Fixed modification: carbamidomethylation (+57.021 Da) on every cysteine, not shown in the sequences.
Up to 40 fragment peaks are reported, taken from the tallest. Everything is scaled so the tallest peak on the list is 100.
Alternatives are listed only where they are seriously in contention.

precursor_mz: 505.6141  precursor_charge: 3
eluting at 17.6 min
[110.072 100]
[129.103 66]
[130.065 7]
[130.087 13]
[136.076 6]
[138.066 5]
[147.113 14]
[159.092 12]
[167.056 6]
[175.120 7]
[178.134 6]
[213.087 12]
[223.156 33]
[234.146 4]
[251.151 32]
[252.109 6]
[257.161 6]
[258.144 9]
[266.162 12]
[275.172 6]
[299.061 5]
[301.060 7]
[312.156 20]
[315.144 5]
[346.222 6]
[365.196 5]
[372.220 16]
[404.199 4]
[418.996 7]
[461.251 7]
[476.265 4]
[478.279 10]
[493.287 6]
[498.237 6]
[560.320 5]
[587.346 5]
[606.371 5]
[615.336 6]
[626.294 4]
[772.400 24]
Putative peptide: HLINHKPDVWQK
P(correct): 99%
Modified residues: none; Calculated mass: 1513.8154 Da; Intensity explained: 86%; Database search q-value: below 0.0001
Assigned peaks: immonium H at 110.072, y1-H2O at 129.103, y1-NH3 at 130.087, y1 at 147.113, immonium W at 159.092, PD internal at 213.087, a2 at 223.156, b2 at 251.151, NH internal at 252.109, y2-H2O at 257.161, y2-NH3 at 258.144, HK internal at 266.162, y2 at 275.172, PDV internal at 312.156, WQ internal at 315.144, b3-H2O at 346.222, INH internal at 365.196, b6++ at 372.220, y3 at 461.251, b4 at 478.279, INHK internal at 493.287, PDVW internal at 498.237, y4 at 560.320, a5 at 587.346, b5 at 615.336, PDVWQ internal at 626.294, y6 at 772.400

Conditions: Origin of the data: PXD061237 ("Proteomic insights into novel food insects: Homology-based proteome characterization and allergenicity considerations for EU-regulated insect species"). Experimental condition: material: dried whole insect powder. Proteins were subjected to digestion with trypsin. MS used: Q Exactive HF.